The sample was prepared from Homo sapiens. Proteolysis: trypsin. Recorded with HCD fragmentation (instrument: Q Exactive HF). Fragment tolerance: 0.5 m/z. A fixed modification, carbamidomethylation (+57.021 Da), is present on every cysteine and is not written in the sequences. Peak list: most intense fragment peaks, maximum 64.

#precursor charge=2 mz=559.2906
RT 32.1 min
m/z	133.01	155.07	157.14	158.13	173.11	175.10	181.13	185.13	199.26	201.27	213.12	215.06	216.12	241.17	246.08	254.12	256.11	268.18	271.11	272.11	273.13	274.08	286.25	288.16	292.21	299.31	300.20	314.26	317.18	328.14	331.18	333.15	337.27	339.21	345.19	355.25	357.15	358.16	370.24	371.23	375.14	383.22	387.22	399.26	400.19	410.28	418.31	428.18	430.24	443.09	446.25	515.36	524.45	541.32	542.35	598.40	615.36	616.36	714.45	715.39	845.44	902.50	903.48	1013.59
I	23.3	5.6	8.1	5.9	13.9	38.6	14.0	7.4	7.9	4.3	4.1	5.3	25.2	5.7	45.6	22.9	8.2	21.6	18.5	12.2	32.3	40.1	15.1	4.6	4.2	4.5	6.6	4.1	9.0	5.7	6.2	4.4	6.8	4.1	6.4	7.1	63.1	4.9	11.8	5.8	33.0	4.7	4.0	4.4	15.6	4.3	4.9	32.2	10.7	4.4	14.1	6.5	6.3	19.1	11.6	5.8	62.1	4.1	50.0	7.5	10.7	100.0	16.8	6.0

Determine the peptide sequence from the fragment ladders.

Precursor at m/z 559.2906 and 2+, hence neutral mass 1116.567 Da.

y series, C-terminal residue first, counted from water plus a proton (19.018):
y1 175.10: +156.08 = R
y2 246.08: +70.98 = A
y3 317.18: +71.10 = A
y4 430.24: +113.06 = L/I
y6 615.36: +185.12 = possibly A + N, or G + K/Q
y7 714.45: +99.09 = V
y8 845.44: +130.99 = M
y9 902.50: +57.06 = G
From the last y ion up to MH+: 215.07 = possibly K/Q + S, or N + T

Reading the b ions from the N-terminus, with a proton (1.007) as the start:
b2 216.12: +215.11 = possibly K/Q + S, or N + T
b3 273.13: +57.01 = G

That gives {215.11}GMV{185.12}LAAR; these steps do not settle the rest. Mass does not tell L from I, so L stands for either.

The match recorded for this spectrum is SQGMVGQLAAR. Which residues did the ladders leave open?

- SQ: calculated 215.091, observed 215.11
- GQ: calculated 185.080, observed 185.12
The whole peptide comes to 1116.571 Da, against 1116.567 measured.

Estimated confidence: almost certain, 99%
Identified fragments: 902.50 is y9, 615.36 is y6, 714.45 is y7, 246.08 is y2, 175.10 is y1, 273.13 is b3, 216.12 is b2, 541.32 is y5-NH3, 903.48 is y9 isotope, 430.24 is y4, 845.44 is y8, 317.18 is y3, 256.11 is b3-NH3, 157.14 is y1-H2O, 715.39 is y7 isotope, 300.20 is y3-NH3, 1013.59 is y10-NH3, 598.40 is y6-NH3, 616.36 is y6 isotope, 387.22 is b4-NH3